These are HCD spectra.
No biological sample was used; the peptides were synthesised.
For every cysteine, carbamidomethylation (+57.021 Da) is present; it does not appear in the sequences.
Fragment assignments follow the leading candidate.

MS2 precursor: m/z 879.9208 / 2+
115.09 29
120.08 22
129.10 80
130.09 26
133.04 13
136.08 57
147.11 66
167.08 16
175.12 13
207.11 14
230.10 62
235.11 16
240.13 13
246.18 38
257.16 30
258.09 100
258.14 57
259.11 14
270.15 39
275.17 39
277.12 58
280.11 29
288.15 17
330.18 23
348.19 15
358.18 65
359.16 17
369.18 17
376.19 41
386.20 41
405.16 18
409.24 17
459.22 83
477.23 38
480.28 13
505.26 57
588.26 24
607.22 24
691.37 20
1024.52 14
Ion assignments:
y(1) +K	147.11
y(2) +V	246.18
y(3) +Y	409.24
y(4) +A	480.28
y(9)	1024.52
b(2) +PC	258.09
b(3) +F	405.16
b(5) +SD	607.22
y(1)-18	129.10
y(1)-17	130.09
a(2)	230.10
int LEAY	477.23
imm F	120.08
imm C(cam)	133.04
imm Y	136.08
Best match: PCFSDKTSNLEAYVK
Confidence: 0.99
Mods: only the fixed ones | Formula: C77H119N19O26S | Precursor mass error: -1.4 ppm | Matched intensity: 43% | Bond coverage: 8 of 14 | Precursor neutral mass: 1757.827 Da